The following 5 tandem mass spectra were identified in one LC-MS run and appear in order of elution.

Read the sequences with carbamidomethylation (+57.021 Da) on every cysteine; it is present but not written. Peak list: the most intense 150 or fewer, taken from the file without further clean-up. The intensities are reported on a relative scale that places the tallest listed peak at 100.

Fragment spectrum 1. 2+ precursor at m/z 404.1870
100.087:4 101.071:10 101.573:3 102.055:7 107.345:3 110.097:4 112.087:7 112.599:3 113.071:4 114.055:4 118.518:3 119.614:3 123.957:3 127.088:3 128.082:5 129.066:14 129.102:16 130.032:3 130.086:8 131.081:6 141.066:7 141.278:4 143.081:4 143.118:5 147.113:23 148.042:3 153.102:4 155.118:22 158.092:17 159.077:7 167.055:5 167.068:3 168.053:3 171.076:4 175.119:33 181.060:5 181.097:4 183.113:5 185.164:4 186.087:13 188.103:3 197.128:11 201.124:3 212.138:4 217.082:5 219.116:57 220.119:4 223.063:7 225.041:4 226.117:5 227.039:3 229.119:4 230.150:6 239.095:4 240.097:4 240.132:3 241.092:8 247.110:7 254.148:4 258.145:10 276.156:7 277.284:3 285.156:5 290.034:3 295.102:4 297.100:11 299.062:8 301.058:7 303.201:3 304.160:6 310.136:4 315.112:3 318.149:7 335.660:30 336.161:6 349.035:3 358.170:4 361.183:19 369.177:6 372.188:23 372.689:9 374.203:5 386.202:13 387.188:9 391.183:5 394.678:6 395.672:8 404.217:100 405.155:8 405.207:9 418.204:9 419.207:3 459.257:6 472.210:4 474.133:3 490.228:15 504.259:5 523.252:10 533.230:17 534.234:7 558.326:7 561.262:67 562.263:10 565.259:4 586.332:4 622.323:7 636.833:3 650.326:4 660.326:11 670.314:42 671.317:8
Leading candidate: M[Oxidation]VAEGER
ID confidence: high
Could also be: none found
PTMs: oxidation on M1 | Elemental formula: C31H54N10O13S | Matched intensity: 31% | Observed mass: 806.359 Da
What each peak is: 102.055 is imm(E); 112.087 is imm(R-17); 158.092 is y1-17; 175.119 is y1; 183.113 is b2-64; 219.116 is a2; 220.119 is a2+i; 247.110 is b2; 254.148 is b3-64; 304.160 is y2; 318.149 is b3; 361.183 is y3; 372.188 is precursor-64(2+); 372.689 is precursor-64(2+)+i; 395.672 is precursor-17(2+); 472.210 is y4-18; 490.228 is y4; 561.262 is y5; 562.263 is y5+i; 660.326 is y6

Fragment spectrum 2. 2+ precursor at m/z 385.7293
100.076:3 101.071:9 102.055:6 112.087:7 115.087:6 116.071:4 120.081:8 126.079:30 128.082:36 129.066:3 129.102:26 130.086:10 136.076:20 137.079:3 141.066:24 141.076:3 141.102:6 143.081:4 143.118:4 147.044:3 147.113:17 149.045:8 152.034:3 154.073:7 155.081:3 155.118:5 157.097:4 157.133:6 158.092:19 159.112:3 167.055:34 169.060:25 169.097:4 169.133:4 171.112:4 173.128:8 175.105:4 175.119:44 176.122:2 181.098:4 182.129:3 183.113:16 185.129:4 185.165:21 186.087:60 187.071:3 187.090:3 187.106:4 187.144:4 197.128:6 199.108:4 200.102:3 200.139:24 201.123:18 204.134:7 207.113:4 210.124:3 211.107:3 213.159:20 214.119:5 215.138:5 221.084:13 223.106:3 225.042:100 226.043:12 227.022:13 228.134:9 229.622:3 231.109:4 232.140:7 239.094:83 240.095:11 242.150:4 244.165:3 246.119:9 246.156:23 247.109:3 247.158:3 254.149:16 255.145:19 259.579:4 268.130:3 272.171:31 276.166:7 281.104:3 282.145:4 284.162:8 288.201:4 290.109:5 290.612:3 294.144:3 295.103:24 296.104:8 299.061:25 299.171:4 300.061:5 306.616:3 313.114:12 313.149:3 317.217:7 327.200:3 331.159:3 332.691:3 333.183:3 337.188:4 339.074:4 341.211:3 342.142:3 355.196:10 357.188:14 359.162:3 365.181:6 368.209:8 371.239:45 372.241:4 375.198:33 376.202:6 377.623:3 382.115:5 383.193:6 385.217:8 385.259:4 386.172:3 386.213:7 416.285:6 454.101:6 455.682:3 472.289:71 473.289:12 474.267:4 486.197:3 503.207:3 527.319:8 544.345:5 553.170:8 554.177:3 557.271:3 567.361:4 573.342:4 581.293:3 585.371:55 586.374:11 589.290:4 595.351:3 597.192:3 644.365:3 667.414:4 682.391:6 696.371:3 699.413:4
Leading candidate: ANLTVPR
ID confidence: high
Could also be: none found
PTMs: none | Elemental formula: C33H59N11O10 | Matched intensity: 28% | Observed mass: 769.444 Da
What each peak is: 112.087 is imm(R-17); 158.092 is a2; 169.060 is b2-17; 175.119 is y1; 176.122 is y1+i; 186.087 is b2; 187.090 is b2+i; 228.134 is y4-17(2+); 255.145 is y2-17; 272.171 is y2; 282.145 is b3-17; 299.171 is b3; 371.239 is y3; 372.241 is y3+i; 383.193 is b4-17; 472.289 is y4; 473.289 is y4+i; 567.361 is y5-18; 585.371 is y5; 586.374 is y5+i; 682.391 is y6-17; 699.413 is y6

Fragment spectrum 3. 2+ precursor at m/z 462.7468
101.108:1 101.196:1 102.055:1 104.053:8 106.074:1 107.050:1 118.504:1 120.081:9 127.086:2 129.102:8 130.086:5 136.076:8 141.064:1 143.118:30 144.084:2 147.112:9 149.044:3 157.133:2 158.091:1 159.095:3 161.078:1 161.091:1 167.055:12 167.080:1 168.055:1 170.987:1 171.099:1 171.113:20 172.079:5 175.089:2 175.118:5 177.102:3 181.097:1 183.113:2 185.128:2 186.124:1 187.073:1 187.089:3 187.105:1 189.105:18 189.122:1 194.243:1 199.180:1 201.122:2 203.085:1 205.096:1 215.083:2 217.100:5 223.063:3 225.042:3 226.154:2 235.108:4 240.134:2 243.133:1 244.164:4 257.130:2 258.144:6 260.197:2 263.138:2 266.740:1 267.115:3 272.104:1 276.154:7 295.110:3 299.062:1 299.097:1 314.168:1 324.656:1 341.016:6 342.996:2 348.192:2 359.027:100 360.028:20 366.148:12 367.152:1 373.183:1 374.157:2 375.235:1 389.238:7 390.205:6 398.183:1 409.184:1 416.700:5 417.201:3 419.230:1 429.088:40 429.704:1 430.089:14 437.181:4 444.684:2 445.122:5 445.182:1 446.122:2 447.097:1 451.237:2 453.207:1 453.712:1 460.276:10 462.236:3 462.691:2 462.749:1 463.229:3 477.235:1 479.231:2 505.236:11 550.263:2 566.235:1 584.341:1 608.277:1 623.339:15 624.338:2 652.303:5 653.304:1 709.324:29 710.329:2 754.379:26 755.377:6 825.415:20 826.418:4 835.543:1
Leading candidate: VAMYALEK
ID confidence: high
Could also be: none found
PTMs: none | Elemental formula: C42H69N9O12S | Matched intensity: 34% | Observed mass: 923.479 Da
What each peak is: 101.108 is imm(K); 102.055 is imm(E); 104.053 is imm(M); 129.102 is y1-18; 130.086 is y1-17; 136.076 is imm(Y); 143.118 is a2; 147.112 is y1; 171.113 is b2; 258.144 is y2-18; 276.154 is y2; 314.168 is internal ALE; 348.192 is internal YAL; 366.148 is internal AMY; 367.152 is internal AMY+i; 389.238 is y3; 437.181 is internal AMYA; 460.276 is y4; 462.749 is precursor(2+); 477.235 is internal YALE; 479.231 is internal MYAL; 623.339 is y5; 624.338 is y5+i; 754.379 is y6; 755.377 is y6+i; 825.415 is y7; 826.418 is y7+i

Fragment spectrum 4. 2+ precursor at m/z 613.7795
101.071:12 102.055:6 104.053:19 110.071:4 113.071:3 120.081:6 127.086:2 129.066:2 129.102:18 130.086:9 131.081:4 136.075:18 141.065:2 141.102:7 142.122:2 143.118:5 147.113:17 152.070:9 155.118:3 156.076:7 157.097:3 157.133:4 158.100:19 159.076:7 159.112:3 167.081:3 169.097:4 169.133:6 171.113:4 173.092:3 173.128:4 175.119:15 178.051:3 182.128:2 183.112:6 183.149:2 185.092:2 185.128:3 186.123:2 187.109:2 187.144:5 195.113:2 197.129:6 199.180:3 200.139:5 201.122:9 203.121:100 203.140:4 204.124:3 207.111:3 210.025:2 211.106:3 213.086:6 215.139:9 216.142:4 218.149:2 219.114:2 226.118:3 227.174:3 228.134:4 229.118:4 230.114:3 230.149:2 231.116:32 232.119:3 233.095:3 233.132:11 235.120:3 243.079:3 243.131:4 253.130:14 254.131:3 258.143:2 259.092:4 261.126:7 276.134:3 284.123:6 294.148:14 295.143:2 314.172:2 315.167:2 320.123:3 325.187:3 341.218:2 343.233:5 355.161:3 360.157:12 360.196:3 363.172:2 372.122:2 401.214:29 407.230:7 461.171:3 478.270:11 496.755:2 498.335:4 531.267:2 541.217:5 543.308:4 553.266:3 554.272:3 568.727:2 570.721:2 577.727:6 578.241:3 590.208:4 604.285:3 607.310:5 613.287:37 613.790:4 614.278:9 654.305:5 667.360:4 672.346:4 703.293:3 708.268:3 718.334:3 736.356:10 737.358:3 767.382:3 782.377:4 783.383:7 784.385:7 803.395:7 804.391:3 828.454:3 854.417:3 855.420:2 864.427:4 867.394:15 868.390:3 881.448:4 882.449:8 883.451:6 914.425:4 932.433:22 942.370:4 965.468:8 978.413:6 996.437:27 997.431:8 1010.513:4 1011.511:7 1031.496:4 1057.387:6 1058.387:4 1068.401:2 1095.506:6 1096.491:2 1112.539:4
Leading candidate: MVEMEEAIM[Oxidation]K
ID confidence: high
Could also be: none found
PTMs: oxidation on M9 | Elemental formula: C50H87N11O18S3 | Matched intensity: 37% | Observed mass: 1225.544 Da
What each peak is: 102.055 is imm(E); 104.053 is imm(M); 129.102 is y1-18; 130.086 is y1-17; 147.113 is y1; 203.121 is a2; 204.124 is a2+i; 230.149 is y2-64; 231.116 is b2; 232.119 is b2+i; 294.148 is y2; 314.172 is internal EAI; 343.233 is y3-64; 360.157 is b3; 407.230 is y3; 461.171 is internal MEEA; 478.270 is y4; 607.310 is y5; 736.356 is y6; 737.358 is y6+i; 803.395 is y7-64; 867.394 is y7; 868.390 is y7+i; 932.433 is y8-64; 996.437 is y8; 1095.506 is y9

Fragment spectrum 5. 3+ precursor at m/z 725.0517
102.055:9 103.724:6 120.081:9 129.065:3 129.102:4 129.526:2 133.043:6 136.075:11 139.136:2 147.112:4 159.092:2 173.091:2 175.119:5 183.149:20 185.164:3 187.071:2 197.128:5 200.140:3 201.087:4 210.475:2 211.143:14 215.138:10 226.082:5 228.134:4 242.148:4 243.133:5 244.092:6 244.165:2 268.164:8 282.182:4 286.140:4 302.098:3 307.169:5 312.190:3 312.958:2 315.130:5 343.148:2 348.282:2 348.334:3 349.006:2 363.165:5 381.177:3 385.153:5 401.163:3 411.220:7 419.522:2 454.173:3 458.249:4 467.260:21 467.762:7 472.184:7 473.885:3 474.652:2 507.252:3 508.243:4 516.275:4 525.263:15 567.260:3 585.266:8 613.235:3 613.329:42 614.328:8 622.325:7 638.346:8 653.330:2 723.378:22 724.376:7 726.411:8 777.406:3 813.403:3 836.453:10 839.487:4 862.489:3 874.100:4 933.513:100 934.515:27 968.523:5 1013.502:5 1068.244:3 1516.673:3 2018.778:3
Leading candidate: EICSLPLAENIPITFNSVR
ID confidence: fairly high
Could also be: none found
PTMs: only the fixed ones | Elemental formula: C96H157N25O30S | Matched intensity: 65% | Observed mass: 2172.133 Da
What each peak is: 102.055 is a1; 120.081 is imm(F); 133.043 is imm(C(cam)); 173.091 is internal AE-28; 175.119 is y1; 183.149 is internal LP-28; 200.140 is internal NI-28; 201.087 is internal AE; 211.143 is internal LP; 215.138 is a2; 226.082 is internal EN-18; 228.134 is internal NI; 243.133 is b2; 244.092 is internal EN; 282.182 is internal PLA; 312.190 is internal PIT; 315.130 is internal AEN; 363.165 is internal TFN; 385.153 is b3-18; 411.220 is internal PLAE; 458.249 is y8-18(2+); 467.260 is y8(2+); 467.762 is y8(2+)+i; 472.184 is b4-18; 525.263 is internal PLAEN; 585.266 is b5-18; 622.325 is y5; 638.346 is internal PLAENI; 723.378 is y6; 724.376 is y6+i; 777.406 is y14-17(2+); 813.403 is b7; 836.453 is y7; 933.513 is y8; 934.515 is y8+i; 1013.502 is b9

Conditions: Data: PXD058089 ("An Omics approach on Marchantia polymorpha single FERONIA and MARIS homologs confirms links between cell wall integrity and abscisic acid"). The sample was taken from Marchantia polymorpha. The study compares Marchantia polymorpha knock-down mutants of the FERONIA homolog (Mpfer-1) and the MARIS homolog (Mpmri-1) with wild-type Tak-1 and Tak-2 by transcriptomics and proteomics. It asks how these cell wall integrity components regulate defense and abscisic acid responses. Sample conditions: run type: fraction series; material: thallus with rhizoids; pooled conditions: Tak-1, Tak-2, Mpfer-1, Mpmri-1; extract: strong cation exchange fractionation; fraction: SCX fraction 5. The protease used was trypsin. The fragmentation method was HCD, and the measurements were made on Q Exactive Plus.